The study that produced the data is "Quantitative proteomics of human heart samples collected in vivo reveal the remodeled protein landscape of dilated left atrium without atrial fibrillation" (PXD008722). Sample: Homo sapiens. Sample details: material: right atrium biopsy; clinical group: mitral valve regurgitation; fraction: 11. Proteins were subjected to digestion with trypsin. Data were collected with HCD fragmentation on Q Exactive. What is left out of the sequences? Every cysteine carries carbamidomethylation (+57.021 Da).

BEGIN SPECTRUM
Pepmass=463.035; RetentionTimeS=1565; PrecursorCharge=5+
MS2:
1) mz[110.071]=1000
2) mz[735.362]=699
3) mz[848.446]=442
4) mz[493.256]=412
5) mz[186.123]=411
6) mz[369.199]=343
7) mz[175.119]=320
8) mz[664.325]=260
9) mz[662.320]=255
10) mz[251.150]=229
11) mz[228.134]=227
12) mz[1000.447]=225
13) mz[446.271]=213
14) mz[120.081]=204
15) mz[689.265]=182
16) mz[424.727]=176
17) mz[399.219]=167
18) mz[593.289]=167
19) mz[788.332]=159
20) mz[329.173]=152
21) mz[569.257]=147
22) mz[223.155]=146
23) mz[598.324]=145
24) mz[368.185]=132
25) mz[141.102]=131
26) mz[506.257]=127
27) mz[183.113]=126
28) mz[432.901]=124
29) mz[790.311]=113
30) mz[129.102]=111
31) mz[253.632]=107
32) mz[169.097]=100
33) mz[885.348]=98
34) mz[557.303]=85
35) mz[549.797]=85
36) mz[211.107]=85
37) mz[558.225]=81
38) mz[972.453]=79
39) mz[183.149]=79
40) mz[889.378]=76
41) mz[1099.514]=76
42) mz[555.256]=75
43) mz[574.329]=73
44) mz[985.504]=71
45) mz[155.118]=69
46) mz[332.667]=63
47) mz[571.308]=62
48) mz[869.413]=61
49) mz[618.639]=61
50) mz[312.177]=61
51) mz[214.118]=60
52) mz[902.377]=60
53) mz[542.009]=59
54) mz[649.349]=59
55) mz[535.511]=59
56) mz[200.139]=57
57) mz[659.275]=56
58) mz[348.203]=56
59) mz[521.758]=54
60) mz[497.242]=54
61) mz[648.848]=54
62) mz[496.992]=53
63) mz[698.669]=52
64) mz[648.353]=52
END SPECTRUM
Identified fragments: 175.12: y1 | 312.18: y2 | 369.20: y3 | 506.26: y4 | 253.63: y4^2 | 593.29: y5 | 664.33: y6 | 332.67: y6^2 | 735.36: y7 | 368.19: y7^2 | 848.45: y8 | 424.73: y8^2 | 985.50: y9 | 493.26: y9^2 | 329.17: y9^3 | 549.80: y10^2 | 598.32: y11^2 | 399.22: y11^3 | 648.85: y12^2 | 432.90: y12^3 | 618.64: y17^3 | 662.32: y18^3 | 228.13: b2 | 211.11: b2-NH3 | 555.26: b5-NH3 | 200.14: a2 | 186.12: int(NV-CO) | 214.12: int(NV) | 223.16: int(LH-CO) | 251.15: int(LH) | 348.20: int(PLH) | 110.07: immonium H | 649.35: y12^2 M+1
Suggested sequence: INVMNRGDDTPLHLAASHGHR (prob. 99%)
Modified residues: none | Molecular formula: C96H155N35O30S | Bonds covered: 15 of 20 | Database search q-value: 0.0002 | Protein's organism: Homo sapiens